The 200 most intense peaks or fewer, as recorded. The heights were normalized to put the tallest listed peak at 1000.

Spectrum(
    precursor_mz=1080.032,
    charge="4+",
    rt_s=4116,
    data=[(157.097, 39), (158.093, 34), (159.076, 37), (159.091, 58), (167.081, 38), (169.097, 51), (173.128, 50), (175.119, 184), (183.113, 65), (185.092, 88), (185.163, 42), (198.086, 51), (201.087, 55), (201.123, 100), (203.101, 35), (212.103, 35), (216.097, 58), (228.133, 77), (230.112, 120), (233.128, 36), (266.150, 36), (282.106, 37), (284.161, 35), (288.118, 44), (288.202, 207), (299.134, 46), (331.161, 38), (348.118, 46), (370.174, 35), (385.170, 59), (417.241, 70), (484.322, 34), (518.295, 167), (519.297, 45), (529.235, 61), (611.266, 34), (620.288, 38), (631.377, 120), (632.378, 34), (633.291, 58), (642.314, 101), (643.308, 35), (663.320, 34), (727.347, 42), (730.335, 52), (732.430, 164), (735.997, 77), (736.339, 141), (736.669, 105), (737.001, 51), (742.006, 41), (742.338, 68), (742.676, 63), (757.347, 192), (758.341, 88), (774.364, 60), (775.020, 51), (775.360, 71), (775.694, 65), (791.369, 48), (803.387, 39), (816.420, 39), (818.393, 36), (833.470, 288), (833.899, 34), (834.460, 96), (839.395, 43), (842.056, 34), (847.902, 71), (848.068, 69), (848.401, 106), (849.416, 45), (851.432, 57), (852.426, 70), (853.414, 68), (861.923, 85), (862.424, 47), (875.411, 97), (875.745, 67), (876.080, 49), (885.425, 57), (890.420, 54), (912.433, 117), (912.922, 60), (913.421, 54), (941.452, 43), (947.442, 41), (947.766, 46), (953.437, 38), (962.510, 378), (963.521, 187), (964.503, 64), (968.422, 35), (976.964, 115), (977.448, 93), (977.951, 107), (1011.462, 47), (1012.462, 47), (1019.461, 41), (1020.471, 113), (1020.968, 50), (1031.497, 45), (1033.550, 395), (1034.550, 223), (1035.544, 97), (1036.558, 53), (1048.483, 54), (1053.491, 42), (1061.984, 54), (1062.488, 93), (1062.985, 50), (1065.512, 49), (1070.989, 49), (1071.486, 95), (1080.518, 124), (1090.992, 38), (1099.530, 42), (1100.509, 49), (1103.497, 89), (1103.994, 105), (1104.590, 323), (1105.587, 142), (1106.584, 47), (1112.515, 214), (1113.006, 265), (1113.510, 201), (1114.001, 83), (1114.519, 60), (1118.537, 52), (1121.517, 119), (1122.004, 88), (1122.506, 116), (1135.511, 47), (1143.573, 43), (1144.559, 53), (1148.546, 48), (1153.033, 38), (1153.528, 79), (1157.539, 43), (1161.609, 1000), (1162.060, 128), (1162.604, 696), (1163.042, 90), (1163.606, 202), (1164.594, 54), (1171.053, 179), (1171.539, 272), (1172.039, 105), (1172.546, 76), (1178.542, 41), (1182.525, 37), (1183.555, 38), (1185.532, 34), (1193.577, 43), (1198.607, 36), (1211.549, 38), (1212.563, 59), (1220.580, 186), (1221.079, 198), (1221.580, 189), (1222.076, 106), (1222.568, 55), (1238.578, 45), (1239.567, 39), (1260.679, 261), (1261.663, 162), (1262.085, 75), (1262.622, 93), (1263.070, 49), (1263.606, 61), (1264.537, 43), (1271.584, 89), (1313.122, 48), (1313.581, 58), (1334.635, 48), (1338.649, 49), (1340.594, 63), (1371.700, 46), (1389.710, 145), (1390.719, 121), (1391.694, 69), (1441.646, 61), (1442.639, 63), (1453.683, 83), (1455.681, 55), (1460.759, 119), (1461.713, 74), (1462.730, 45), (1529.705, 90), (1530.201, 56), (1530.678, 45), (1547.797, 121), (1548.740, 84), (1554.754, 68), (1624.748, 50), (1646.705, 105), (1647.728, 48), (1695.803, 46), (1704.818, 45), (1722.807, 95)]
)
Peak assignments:
mz,ion
175.119,y1 +R
288.202,y2 +L
417.241,y3 +E
518.295,y4 +T
631.377,y5 +L
732.430,y6 +T
833.470,y7 +T
962.510,y8 +E
1033.550,y9 +A
1104.590,y10 +A
1161.609,y11 +G
1260.679,y12 +V
1389.710,y13 +E
1460.759,y14 +A
1547.797,y15 +S
529.235,b4
642.314,b5 +L
757.347,b6 +D
1238.578,b9 +KYW[Trp->Kynurenin]
1453.683,b11 +SQ
727.347,b11^2
791.369,b12^2 +Q
847.902,b13^2 +I
912.433,b14^2 +E
976.964,b15^2 +E
1020.471,b16^2 +S
1070.989,b17^2 +T
1121.517,b18^2 +T
1171.053,b19^2 +V
1220.580,b20^2 +V
158.093,y1-NH3
1371.700,y13-H2O
370.174,b6-H2O^2
839.395,b13-NH3^2
1011.462,b16-H2O^2
1061.984,b17-H2O^2
1062.488,b17-NH3^2
1112.515,b18-H2O^2
1162.060,b19-H2O^2
1262.085,b21-H2O^2
1313.122,b22-NH3^2
1455.681,b25-H2O^2
157.097,internal-VG
159.076,internal-SA
173.128,internal-TV-CO
183.113,internal-TV-H2O
185.092,internal-TT-H2O
198.086,internal-SQ-H2O
201.087,internal-AE
201.123,internal-TV
203.101,internal-TT
212.103,internal-TQ-H2O
216.097,internal-SQ
228.133,internal-VGA
230.112,internal-TQ
288.118,internal-SAE
331.161,internal-TTQ
159.091,immonium W
519.297,y4+i
632.378,y5+i
848.401,b13^2+i
963.521,y8+i
1020.968,b16^2+i
1034.550,y9+i
1062.985,b17-NH3^2+i
1071.486,b17^2+i
1105.587,y10+i
1106.584,y10+2i
1162.604,y11+i
1163.606,y11+2i
1221.079,b20^2+i
1221.580,b20^2+2i
1222.076,b20^2+3i
1390.719,y13+i
Peptide call: NREELDKYW[Trp->Kynurenin]SQQIEESTTVVTTQSAEVGAAETTLTELR 0.85; none of these 0.15
Chemical formula: C182H294N50O71
Monoisotopic mass: 4316.0932 Da
Explained intensity: 55%
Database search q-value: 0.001
Source protein: Keratin, type I cytoskeletal 18 (KRT18, P05783)
Observed mass: 4316.099 Da

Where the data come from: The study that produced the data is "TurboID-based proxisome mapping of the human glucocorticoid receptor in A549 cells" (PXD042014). The sample under study is from Homo sapiens. The sample: strain: A549; material: cells; extract: streptavidin pull-down of biotinylated proteins. Cleaved with trypsin. Fragment spectra were generated by HCD and measured on Q Exactive HF.